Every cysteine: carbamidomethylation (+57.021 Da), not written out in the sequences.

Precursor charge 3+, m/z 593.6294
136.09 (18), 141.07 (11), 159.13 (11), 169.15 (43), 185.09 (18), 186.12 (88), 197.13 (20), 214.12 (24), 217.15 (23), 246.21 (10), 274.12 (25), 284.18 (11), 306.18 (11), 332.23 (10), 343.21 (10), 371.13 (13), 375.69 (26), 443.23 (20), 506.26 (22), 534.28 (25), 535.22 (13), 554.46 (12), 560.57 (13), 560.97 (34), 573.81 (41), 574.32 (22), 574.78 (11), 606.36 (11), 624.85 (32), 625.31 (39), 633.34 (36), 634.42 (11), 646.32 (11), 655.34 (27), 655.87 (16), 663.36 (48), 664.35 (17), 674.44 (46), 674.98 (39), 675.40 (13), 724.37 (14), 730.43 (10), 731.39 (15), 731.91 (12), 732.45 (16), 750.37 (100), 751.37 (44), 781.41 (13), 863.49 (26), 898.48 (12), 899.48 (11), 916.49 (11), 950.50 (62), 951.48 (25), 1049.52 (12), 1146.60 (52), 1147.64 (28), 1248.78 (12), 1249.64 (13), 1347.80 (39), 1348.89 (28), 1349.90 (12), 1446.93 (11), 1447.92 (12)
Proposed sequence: VPSWYPVSISGYHMR
Posterior probability: 99%
Also possible: nothing close
Modifications: none; Bonds covered: 13 of 14; Source protein: Methylmalonyl-CoA mutase, large subunit (Nmar_0954, A9A2D9); Location: 206-220; Taxon: Nitrosopumilus maritimus; Measured neutral mass: 1777.866 Da
Identified fragments:
136.09 18 immonium Y
141.07 11 ?
159.13 11 immonium W
169.15 43 a2
185.09 18 ?
186.12 88 ?
197.13 20 b2
214.12 24 ?
217.15 23 ?
246.21 10 ?
274.12 25 ?
284.18 11 b3
306.18 11 y2
332.23 10 y5^2
343.21 10 ?
371.13 13 ?
375.69 26 y6^2
443.23 20 y3
506.26 22 b9-H2O^2
534.28 25 ?
535.22 13 ?
554.46 12 ?
560.57 13 ?
560.97 34 y14^3
573.81 41 y10^2
574.32 22 ?
574.78 11 ?
606.36 11 y4
624.85 32 ?
625.31 39 ?
633.34 36 b5
634.42 11 b5 iso1
646.32 11 y5-NH3 or y11-H2O^2
655.34 27 y11^2
655.87 16 ?
663.36 48 y5
664.35 17 y5 iso1
674.44 46 ?
674.98 39 ?
675.40 13 ?
724.37 14 ?
730.43 10 b6
731.39 15 ?
731.91 12 ?
732.45 16 y6-H2O
750.37 100 y6
751.37 44 y6 iso1
781.41 13 ?
863.49 26 y7
898.48 12 b8-H2O
899.48 11 ?
916.49 11 b8
950.50 62 y8
951.48 25 y8 iso1
1049.52 12 y9
1146.60 52 y10
1147.64 28 y10 iso1
1248.78 12 ?
1249.64 13 ?
1347.80 39 ?
1348.89 28 ?
1349.90 12 ?
1446.93 11 ?
1447.92 12 ?

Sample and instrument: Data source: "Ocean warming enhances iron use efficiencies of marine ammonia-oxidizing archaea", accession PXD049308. Sample origin: Nitrosopumilus maritimus SCM1. Sample details: strain: SCM1; material: whole cells; medium: trace metal clean medium with 1 mM ammonia. Digestion: trypsin. The peptides were measured on Orbitrap Fusion. MS2 resolution: low (0.5 m/z tolerance).